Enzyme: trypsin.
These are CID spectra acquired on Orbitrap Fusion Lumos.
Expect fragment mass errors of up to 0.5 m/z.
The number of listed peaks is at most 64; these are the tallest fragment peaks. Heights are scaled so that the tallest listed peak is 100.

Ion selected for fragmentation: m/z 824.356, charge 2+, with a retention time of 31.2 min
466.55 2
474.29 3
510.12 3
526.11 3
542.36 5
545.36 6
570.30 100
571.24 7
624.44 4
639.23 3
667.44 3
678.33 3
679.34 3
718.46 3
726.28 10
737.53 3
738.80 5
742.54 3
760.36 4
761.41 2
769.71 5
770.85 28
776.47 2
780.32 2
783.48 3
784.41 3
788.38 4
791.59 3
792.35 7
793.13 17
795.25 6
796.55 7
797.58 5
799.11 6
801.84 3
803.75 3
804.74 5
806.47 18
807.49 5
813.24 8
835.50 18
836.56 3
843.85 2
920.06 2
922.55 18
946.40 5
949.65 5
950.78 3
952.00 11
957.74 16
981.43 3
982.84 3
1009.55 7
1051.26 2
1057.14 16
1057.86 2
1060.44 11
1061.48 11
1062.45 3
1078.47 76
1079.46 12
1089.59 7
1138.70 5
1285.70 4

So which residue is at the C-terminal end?
The residue is asparagine (N).

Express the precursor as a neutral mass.
It is 1646.697 Da, since (m/z − 1.00728) × 2 gives that value.

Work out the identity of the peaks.
510.12 y4, 639.23 y5, 726.28 y6, 813.24 y7, 981.43 y9, 1078.47 y10, 570.30 b4, 667.44 b5, 835.50 b7, 922.55 b8, 1009.55 b9, 1138.70 b10, 1285.70 b11, 795.25 y7-H2O, 1060.44 y10-H2O, 1061.48 y10-NH3, 542.36 a4, 571.24 b4 isotope, 836.56 b7 isotope, 1062.45 y10-NH3 isotope, 1079.46 y10 isotope

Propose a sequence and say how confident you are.
[TMT6plex]-GGPEPPASSEM[Oxidation]DDN
Estimated confidence: 99%

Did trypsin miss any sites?
Zero missed sites.